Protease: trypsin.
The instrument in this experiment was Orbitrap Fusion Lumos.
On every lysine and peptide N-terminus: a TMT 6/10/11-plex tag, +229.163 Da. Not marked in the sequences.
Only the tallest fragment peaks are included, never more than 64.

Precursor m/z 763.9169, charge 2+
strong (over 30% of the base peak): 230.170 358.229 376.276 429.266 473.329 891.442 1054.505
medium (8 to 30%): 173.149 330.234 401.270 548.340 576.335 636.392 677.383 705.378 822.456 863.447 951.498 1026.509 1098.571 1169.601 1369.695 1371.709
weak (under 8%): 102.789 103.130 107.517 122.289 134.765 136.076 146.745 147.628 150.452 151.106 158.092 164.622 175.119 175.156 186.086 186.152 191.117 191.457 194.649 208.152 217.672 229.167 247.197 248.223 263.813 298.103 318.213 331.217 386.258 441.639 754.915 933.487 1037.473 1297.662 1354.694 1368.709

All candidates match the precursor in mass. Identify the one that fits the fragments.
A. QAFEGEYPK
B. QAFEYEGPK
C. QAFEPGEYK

The answer is QAFEGEYPK, option A.

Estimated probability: 0.99
Identified fragments:
y1 376.276
y2 473.329
y3 636.392
y5 822.456
y6 951.498
y7 1098.571
y8 1169.601
b1 358.229
b2 429.266
b3 576.335
b4 705.378
b6 891.442
b7 1054.505
y6-H2O 933.487
b7-NH3 1037.473
a1 330.234
a2 401.270
a3 548.340
a4 677.383
a6 863.447
a7 1026.509
precursor-H2O++ 754.915
imm. Y 136.076
cleaved tag 230.170